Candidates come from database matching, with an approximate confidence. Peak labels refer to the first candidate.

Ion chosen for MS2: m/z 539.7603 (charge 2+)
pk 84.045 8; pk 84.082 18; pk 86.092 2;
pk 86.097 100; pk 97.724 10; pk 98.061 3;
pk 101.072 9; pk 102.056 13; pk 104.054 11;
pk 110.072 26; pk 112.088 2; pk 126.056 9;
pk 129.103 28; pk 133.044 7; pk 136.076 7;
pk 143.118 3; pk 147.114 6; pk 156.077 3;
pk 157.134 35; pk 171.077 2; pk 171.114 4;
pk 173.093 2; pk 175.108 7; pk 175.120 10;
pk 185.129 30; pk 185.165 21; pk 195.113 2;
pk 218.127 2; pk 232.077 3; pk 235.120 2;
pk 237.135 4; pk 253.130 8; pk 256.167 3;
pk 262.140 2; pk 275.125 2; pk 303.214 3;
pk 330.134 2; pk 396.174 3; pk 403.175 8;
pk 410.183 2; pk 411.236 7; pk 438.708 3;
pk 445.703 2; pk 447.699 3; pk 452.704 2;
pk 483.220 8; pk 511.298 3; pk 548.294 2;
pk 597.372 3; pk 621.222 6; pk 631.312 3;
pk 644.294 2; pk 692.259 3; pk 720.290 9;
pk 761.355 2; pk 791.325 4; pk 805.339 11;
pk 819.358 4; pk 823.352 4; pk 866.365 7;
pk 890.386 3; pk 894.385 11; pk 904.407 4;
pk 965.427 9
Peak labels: 175.11 = y2, 411.24 = y4, 548.29 = y5, 823.35 = y7, 894.39 = y8, 447.70 = y8++, 965.43 = y9, 483.22 = y9++, 185.13 = b2, 256.17 = b3, 805.34 = b7, 403.18 = b7++, 904.41 = b8, 452.70 = b8++, 157.13 = a2, 232.08 = int. AC(+57.02), 237.14 = int. HV, 275.13 = int. HH, 86.10 = L/I immonium, 110.07 = H immonium, 133.04 = C(cam) immonium
Sequences that fit:
1. IAAC(+57.02)DHHVVG	very strong, 99%
Modifications: carbamidomethylation on C4; Molecular formula: C45H71N15O14S; Precursor mass error: +3.2 ppm; Explained intensity: 53%; Cleavages seen: 7 of 9; Source protein: Peptidase C1A papain C-terminal domain-containing protein (NEMVEDRAFT_v1g191860, A7SNX0); Location: 107-116; Peptide ends: one end was not made by the enzyme; Order not fixed by the main ion series: C4-D5, V9-G10

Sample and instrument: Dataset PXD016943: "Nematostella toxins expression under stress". The sample comes from Nematostella vectensis. The study asks how abiotic stress affects venom (toxin) production in the sea anemone Nematostella vectensis from populations along a latitudinal cline. For proteomics, female polyps from a Massachusetts and a North Carolina population were exposed to a combined stress (heat, salinity, UV) or kept at control conditions, and their proteomes were compared by label-free quantification, with control and stress samples run in pairs and technical triplicates. Sample details: material: whole polyps (3 females pooled); strain: North Carolina population; treatment: control (20 °C, normal conditions). Proteolysis: trypsin. For these measurements the instrument was Q Exactive and fragmentation was done by HCD.